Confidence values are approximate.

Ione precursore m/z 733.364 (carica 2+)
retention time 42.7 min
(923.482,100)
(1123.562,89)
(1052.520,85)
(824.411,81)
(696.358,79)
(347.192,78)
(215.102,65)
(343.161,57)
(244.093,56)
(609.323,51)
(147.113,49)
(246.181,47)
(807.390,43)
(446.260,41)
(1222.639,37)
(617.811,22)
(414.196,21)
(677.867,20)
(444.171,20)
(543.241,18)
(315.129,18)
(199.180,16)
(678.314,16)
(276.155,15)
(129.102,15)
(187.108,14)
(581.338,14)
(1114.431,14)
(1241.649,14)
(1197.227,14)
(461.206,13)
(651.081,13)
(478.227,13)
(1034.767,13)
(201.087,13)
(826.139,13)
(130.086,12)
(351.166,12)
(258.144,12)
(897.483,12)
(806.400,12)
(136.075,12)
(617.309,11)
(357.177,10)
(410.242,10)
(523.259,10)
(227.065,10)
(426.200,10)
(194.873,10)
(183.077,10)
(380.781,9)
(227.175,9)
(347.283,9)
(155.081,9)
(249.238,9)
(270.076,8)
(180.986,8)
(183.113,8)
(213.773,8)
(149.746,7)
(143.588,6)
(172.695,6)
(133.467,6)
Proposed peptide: VDQAEVQSYVAEK
Certainty: firm, 99%
Formula: C63H100N16O24
Theoretical neutral mass: 1464.7096 Da
Matched intensity: 71%
Measured neutral mass: 1464.713 Da
Residues whose order the peaks leave open: V1-D2
Ion assignments: y1-H2O at 129.102; y1-NH3 at 130.086; immonium Y at 136.075; y1 at 147.113; AE-H2O internal at 183.077; a2 at 187.108; AE internal at 201.087; b2 at 215.102; DQ internal at 244.093; y2-H2O at 258.144; y2 at 276.155; DQA internal at 315.129; b3 at 343.161; y3 at 347.192; EVQ internal at 357.177; b4 at 414.196; DQAE internal at 444.171; y4 at 446.260; VQSY internal at 478.227; b5 at 543.241; y5 at 609.323; y11-H2O 2+ at 617.309; y6 at 696.358; y7-H2O at 806.400; y7-NH3 at 807.390; y7 at 824.411; y8 at 923.482; y9 at 1052.520; y10 at 1123.562

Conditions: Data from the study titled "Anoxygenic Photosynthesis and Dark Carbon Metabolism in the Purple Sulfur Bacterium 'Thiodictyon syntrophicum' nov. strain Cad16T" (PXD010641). The sample originates from Candidatus Thiodictyon syntrophicum str. Cad16. The protein sample was treated with trypsin for digestion. The instrument was Q Exactive, and the fragmentation method was HCD.